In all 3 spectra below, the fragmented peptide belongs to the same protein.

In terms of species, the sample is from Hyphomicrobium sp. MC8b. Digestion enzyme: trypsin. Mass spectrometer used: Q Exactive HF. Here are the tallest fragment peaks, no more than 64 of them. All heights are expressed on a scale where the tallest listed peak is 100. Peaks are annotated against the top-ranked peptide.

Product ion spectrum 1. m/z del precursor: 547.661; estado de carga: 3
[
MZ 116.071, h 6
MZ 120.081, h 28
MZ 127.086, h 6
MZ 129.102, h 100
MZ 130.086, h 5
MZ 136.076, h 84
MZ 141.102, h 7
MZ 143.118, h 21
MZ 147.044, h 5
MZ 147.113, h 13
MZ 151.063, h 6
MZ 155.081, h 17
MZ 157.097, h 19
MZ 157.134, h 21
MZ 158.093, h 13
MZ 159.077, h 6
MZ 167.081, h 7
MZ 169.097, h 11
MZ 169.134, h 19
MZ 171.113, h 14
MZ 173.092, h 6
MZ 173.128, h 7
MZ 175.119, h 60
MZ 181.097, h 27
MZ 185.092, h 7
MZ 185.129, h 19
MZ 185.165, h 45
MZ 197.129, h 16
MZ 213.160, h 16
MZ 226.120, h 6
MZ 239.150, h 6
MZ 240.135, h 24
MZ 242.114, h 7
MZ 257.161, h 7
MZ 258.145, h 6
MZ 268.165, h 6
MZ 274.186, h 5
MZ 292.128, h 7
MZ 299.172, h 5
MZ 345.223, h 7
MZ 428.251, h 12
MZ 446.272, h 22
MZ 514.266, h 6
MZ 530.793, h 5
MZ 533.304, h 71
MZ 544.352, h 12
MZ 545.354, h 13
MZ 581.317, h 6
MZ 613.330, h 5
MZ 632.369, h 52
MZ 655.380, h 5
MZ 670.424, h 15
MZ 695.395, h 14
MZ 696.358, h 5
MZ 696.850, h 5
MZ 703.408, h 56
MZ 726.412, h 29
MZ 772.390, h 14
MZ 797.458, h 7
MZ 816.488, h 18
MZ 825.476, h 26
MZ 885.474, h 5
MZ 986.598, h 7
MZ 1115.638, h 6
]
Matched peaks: [(158.093, "y_1-NH3"), (175.119, "y_1"), (185.165, "a_2"), (213.160, "b_2"), (240.135, "internal AVS-H2O"), (257.161, "y_2-NH3"), (258.145, "internal AVS"), (274.186, "y_2"), (299.172, "internal IGQ"), (345.223, "y_3"), (428.251, "internal KEAV"), (446.272, "y_4"), (533.304, "y_5"), (632.369, "y_6"), (655.380, "b_6"), (703.408, "y_7"), (726.412, "b_7"), (816.488, "y_8"), (825.476, "b_8"), (986.598, "y_10"), (1115.638, "y_11")]
Top candidate: VIGQKEAVIAVSTAVR
Estimated confidence: near certain, 99%

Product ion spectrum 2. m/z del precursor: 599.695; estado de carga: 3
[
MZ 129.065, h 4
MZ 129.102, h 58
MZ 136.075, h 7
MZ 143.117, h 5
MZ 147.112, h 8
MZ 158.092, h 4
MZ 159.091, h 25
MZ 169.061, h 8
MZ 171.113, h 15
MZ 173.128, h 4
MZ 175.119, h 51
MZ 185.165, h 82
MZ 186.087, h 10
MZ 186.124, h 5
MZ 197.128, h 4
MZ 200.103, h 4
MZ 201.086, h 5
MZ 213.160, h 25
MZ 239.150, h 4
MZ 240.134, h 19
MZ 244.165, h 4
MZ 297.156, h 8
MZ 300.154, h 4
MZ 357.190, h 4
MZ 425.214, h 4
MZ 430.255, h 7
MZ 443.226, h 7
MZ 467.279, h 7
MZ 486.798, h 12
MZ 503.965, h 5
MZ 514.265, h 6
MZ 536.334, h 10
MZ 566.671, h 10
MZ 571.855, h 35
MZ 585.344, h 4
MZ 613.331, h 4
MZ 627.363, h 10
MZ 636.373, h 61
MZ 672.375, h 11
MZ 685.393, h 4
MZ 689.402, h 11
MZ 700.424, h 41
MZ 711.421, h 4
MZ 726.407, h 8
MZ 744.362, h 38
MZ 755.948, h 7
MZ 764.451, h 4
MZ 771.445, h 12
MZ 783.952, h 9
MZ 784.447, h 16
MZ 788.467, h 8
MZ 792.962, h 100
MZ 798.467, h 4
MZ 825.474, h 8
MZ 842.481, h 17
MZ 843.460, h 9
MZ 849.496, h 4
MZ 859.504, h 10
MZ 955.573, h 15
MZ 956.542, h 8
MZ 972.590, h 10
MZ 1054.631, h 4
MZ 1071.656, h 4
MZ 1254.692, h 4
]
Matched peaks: [(143.117, "internal IG-CO"), (158.092, "y_1-NH3"), (171.113, "internal IG"), (175.119, "y_1"), (185.165, "a_2"), (186.087, "internal GQ"), (201.086, "internal EA"), (213.160, "b_2"), (300.154, "internal EAV"), (430.255, "y_8++"), (443.226, "internal GQKE"), (486.798, "y_9++"), (536.334, "y_10++"), (566.671, "y_16+++"), (571.855, "y_11++"), (585.344, "y_5-NH3"), (627.363, "y_12-H2O++"), (636.373, "y_12++"), (672.375, "y_6-NH3"), (689.402, "y_6"), (700.424, "y_13++"), (726.407, "b_7"), (755.948, "y_14-NH3++"), (764.451, "y_14++"), (771.445, "y_7-NH3"), (783.952, "y_15-H2O++"), (784.447, "y_15-NH3++"), (788.467, "y_7"), (792.962, "y_15++"), (825.474, "b_8"), (842.481, "y_8-NH3"), (849.496, "y_16++"), (859.504, "y_8"), (955.573, "y_9-NH3"), (972.590, "y_9"), (1054.631, "y_10-NH3"), (1071.656, "y_10"), (1254.692, "y_12-NH3")]
Top candidate: VIGQKEAVIAVSTAVRR
Estimated confidence: near certain, 99%

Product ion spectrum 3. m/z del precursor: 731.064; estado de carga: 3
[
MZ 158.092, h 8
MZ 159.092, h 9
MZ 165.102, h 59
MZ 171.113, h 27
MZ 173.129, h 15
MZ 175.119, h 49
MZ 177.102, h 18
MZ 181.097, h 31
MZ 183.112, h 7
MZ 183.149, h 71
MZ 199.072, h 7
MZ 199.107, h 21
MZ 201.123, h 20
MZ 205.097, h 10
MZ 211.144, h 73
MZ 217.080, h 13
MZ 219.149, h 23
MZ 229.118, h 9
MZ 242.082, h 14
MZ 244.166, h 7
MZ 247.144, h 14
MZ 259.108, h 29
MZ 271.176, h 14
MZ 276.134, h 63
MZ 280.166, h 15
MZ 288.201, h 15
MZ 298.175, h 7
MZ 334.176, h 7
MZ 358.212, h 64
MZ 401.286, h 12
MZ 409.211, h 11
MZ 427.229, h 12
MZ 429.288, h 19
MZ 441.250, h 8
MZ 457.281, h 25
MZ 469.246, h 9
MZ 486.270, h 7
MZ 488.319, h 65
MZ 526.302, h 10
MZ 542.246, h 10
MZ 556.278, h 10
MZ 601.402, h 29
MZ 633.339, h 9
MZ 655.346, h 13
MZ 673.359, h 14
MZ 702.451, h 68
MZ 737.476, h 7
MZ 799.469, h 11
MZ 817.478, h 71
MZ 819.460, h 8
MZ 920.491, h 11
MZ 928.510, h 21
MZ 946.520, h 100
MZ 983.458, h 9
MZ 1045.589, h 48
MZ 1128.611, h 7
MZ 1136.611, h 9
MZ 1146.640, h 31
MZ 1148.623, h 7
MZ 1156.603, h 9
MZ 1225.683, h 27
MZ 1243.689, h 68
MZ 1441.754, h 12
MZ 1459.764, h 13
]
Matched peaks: [(158.092, "y_1-NH3"), (171.113, "internal PT-CO"), (173.129, "internal TV-CO"), (175.119, "y_1"), (181.097, "internal PT-H2O"), (183.112, "internal TV-H2O"), (183.149, "internal PI-CO"), (199.072, "internal SE-H2O"), (199.107, "internal PT"), (201.123, "internal TV"), (211.144, "internal PI"), (217.080, "internal SE"), (219.149, "internal FV-CO"), (229.118, "internal VE"), (247.144, "internal FV"), (259.108, "b_2-NH3"), (271.176, "y_2-NH3"), (276.134, "b_2"), (280.166, "internal PTV-H2O"), (288.201, "y_2"), (298.175, "internal PTV"), (334.176, "internal FVS"), (358.212, "internal PIF"), (401.286, "y_3"), (457.281, "internal PIFV"), (469.246, "b_4-NH3"), (486.270, "b_4"), (488.319, "y_4"), (542.246, "internal PTVED"), (601.402, "y_5"), (633.339, "b_5"), (673.359, "internal PIFVSE"), (702.451, "y_6"), (799.469, "y_7-H2O"), (817.478, "y_7"), (928.510, "y_8-H2O"), (946.520, "y_8"), (1045.589, "y_9"), (1146.640, "y_10"), (1225.683, "y_11-H2O"), (1243.689, "y_11"), (1441.754, "y_13-H2O"), (1459.764, "y_13")]
Top candidate: FQPIFVSEPTVEDTISILR
Estimated confidence: near certain, 99%

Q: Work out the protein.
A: Chaperone protein ClpB (clpB, N0BHX2, Hyphomicrobium denitrificans).

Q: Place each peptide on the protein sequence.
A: FQPIFVSEPTVEDTISILR (334-352), VIGQKEAVIAVSTAVR (570-585), VIGQKEAVIAVSTAVRR (570-586).

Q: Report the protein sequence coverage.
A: They cover 4% of the protein, 36 of its 864 residues.